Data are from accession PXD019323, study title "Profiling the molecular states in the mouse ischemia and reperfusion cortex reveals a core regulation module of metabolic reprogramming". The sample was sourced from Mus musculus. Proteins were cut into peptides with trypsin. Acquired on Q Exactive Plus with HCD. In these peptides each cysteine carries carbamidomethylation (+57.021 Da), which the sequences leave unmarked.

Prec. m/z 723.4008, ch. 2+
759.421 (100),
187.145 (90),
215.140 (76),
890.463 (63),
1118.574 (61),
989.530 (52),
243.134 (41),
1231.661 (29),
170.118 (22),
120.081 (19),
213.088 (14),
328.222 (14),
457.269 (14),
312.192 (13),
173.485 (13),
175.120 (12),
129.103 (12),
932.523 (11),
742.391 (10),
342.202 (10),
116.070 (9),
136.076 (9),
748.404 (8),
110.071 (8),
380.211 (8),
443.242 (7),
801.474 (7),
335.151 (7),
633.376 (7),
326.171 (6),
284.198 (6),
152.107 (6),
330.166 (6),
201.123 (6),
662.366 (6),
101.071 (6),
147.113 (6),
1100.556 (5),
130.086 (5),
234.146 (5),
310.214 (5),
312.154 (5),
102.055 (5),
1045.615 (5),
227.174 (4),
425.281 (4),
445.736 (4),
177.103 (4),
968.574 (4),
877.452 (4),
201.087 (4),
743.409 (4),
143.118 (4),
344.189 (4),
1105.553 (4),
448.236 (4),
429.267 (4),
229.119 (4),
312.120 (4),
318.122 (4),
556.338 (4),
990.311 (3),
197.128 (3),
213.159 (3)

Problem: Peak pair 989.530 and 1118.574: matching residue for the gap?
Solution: Subtraction gives 129.044, which matches the residue mass of glutamate (E) (129.043).

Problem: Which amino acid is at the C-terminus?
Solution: Arginine (R).

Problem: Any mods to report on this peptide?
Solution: Yes; hydroxyisobutyrylation on K8.

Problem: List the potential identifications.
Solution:
* TLIEVMPK(hib)ICR (confidence 90%)

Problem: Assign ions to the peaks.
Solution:
102.055  E immonium
175.120  y1
187.145  a2
197.128  b2-H2O
201.123  int(EV-CO)
215.140  b2
227.174  int(LI)
229.119  int(EV)
243.134  int(IE)
284.198  int(PK(hib)-CO)
310.214  b3-H2O
312.192  int(PK(hib))
318.122  y2-NH3
328.222  b3
335.151  y2
342.202  int(IEV)
380.211  y5^2
425.281  int(PK(hib)I)
445.736  y6^2
448.236  y3
457.269  b4
556.338  b5
662.366  y4
742.391  y5-NH3
759.421  y5
890.463  y6
989.530  y7
1100.556  y8-H2O
1118.574  y8
1231.661  y9

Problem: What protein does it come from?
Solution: Cytoplasmic FMR1-interacting protein 2 (Cyfip2, Q5SQX6), residues 950 to 960.

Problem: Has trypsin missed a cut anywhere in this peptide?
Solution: None were missed.